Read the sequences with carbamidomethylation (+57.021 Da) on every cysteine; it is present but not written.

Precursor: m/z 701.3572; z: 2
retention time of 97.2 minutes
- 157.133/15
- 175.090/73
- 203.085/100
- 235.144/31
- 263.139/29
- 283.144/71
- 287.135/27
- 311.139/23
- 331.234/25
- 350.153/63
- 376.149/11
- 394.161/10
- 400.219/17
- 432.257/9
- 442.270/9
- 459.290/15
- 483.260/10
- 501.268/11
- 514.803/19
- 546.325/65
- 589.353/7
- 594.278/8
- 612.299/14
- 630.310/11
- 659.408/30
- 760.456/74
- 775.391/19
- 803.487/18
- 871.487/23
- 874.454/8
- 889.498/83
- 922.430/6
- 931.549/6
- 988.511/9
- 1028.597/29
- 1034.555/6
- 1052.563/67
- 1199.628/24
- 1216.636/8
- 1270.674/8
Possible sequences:
- MAFYETISQAIK [very strong, 99%]
Modifications: none
Precursor mass error: -0.8 ppm
Intensity explained: 76%
Cleavages seen: 9 of 11
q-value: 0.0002
Measured neutral mass: 1400.700 Da
Termini: one end was not made by the enzyme
What each peak is: [(175.090, "a2"), (203.085, "b2"), (283.144, "internal-FY-CO"), (287.135, "internal-SQA"), (311.139, "internal-FY"), (331.234, "y3"), (350.153, "b3"), (376.149, "internal-YET-H2O"), (394.161, "internal-YET"), (400.219, "internal-ISQA"), (442.270, "y4-NH3"), (459.290, "y4"), (546.325, "y5"), (659.408, "y6"), (760.456, "y7"), (871.487, "y8-H2O"), (889.498, "y8"), (1034.555, "y9-H2O"), (1052.563, "y9"), (1199.628, "y10"), (1270.674, "y11")]

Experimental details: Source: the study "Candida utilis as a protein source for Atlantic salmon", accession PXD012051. The sample was taken from Salmo salar. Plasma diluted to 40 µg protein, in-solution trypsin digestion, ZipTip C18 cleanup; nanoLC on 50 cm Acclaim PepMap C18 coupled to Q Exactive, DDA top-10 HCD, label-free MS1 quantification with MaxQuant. Conditions of this sample: material: blood plasma. The peptides result from digestion with trypsin. The instrument was Q Exactive.